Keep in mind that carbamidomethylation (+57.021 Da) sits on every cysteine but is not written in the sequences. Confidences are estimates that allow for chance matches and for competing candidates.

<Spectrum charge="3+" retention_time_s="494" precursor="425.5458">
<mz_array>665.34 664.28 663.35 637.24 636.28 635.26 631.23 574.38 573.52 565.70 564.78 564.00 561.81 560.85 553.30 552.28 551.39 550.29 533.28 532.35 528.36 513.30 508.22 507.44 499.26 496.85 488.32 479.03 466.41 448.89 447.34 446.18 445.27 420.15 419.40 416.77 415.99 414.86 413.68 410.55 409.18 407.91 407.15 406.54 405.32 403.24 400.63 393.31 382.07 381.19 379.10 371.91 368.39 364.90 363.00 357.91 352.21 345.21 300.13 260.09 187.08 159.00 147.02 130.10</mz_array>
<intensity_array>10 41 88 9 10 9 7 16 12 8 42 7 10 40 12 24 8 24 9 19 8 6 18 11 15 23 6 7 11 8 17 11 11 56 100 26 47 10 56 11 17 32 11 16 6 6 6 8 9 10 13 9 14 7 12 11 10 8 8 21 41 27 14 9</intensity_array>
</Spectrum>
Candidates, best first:
1) EGEGLGTEGQGIK 0.65
Precursor neutral mass: 1273.616 Da
Annotation:
p-H2O+++: 419.40
b9++: 415.99
b12++: 564.78
b2: 187.08
a2 or y3++: 159.00
y2: 260.09
b11++: 508.22
y1: 147.02
y12++: 573.52
y4: 445.27
y3-NH3: 300.13
y6: 631.23

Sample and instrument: The analysed material came from Mus musculus. The digesting enzyme was trypsin. MS instrument: Orbitrap Fusion Lumos | fragmentation: CID. Low-resolution MS/MS; allow 0.5 m/z on fragment masses.